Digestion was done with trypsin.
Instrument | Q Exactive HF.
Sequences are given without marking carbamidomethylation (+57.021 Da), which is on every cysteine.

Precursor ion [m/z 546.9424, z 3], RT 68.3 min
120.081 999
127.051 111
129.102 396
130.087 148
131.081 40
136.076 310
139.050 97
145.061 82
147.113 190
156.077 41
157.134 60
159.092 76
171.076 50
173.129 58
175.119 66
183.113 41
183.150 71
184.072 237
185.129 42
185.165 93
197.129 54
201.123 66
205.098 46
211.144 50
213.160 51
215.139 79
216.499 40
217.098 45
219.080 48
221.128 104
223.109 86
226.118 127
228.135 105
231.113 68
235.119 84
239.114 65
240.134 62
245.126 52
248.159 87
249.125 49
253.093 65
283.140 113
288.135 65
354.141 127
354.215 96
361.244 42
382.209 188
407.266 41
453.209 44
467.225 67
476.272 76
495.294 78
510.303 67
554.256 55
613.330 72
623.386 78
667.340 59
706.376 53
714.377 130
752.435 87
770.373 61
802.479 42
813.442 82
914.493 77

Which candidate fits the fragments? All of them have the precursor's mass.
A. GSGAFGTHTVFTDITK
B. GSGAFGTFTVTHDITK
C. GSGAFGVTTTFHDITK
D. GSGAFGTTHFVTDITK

Final answer: B, GSGAFGTFTVTHDITK. b and y ions matched: 5 for A, 9 for B, 6 for C and 5 for D.

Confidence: almost certain
Annotation:
mz,ion
147.113,y1
248.159,y2
361.244,y3
476.272,y4
613.330,y5
714.377,y6
813.442,y7
914.493,y8
145.061,b2
129.102,y1-H2O
130.087,y1-NH3
127.051,b2-H2O
184.072,b3-H2O
354.141,internal THD
453.209,internal FGTF
467.225,internal THDI
120.081,immonium F